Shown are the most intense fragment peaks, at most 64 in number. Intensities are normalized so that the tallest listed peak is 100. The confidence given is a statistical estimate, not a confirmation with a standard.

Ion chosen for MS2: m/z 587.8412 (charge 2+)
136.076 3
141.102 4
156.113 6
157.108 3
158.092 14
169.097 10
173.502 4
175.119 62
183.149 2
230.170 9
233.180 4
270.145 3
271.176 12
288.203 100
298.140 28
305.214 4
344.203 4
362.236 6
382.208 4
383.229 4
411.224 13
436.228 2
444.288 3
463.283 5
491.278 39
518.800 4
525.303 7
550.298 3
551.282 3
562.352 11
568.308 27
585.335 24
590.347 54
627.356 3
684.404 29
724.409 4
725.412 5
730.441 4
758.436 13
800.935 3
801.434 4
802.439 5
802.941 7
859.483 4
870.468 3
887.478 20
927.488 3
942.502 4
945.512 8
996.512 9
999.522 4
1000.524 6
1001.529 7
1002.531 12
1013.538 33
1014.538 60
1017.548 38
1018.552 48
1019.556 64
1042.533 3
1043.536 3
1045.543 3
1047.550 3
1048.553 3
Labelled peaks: 175.12 -> y1 +R | 288.20 -> y2 +L | 585.34 -> y5 +PAE | 684.40 -> y6 +V | 362.24 -> b1 +(tmtpro)-G | 491.28 -> b2 +E | 590.35 -> b3 +V | 758.44 -> b5 +PA | 887.48 -> b6 +E | 157.11 -> y1-H2O | 158.09 -> y1-NH3 | 271.18 -> y2-NH3 | 568.31 -> y5-NH3 | 463.28 -> a2 | 562.35 -> a3 | 730.44 -> a5 | 859.48 -> a6 | 141.10 -> internal PA-CO | 169.10 -> internal PA | 298.14 -> internal PAE | 411.22 -> internal PAEL | 305.21 -> tag ion
Best candidate: (tmtpro)-GEVPAELR
Conf.: 99%
Close rivals: none found
Mods: a TMTpro tag on the N-terminus
Molecular formula: C45[13C]7H88N12[15N]2O16
Mass error: +0.0 ppm
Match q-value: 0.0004
Neutral mass: 1173.668 Da

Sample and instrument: Sampled organism(s): Rattus norvegicus. The sample: material: whole brain. Proteolysis was carried out with trypsin. MS2 spectra: HCD, acquired on Orbitrap Fusion.